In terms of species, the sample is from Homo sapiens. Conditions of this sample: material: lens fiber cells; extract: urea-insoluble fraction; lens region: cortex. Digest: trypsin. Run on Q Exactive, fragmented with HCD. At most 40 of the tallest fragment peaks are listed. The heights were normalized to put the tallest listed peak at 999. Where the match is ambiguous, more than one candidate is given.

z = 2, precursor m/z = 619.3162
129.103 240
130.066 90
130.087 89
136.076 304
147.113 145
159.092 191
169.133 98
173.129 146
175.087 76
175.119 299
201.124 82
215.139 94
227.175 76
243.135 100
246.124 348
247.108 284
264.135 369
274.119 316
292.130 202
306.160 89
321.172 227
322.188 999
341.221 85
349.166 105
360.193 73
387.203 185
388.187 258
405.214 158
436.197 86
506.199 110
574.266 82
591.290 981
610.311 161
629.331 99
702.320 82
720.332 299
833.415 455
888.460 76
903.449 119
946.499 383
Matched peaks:
| m/z | ion |
|---|---|
| 175.119 | y1 +R |
| 322.188 | y2 +F |
| 591.290 | y5 +PGD |
| 720.332 | y6 +E |
| 833.415 | y7 +L |
| 946.499 | y8 +L |
| 292.130 | b2 +QY |
| 405.214 | b3 +L |
| 574.266 | y5-NH3 |
| 702.320 | y6-H2O |
| 274.119 | b2-H2O |
| 387.203 | b3-H2O |
| 388.187 | b3-NH3 |
| 629.331 | b5-H2O |
| 264.135 | a2 |
| 610.311 | p-H2O++ |
| 215.139 | internal-LE-CO |
| 227.175 | internal-LL |
| 243.135 | internal-LE |
| 136.076 | immonium Y |
Proposed peptide: QYLLEPGDFR
Match probability: 99%
Chemical formula: C57H84N14O17 | Intensity explained: 68% | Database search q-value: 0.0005 | Organism: Homo sapiens | Precursor neutral mass: 1236.618 Da | Residues the ladder does not order: Q1-Y2, P6-D8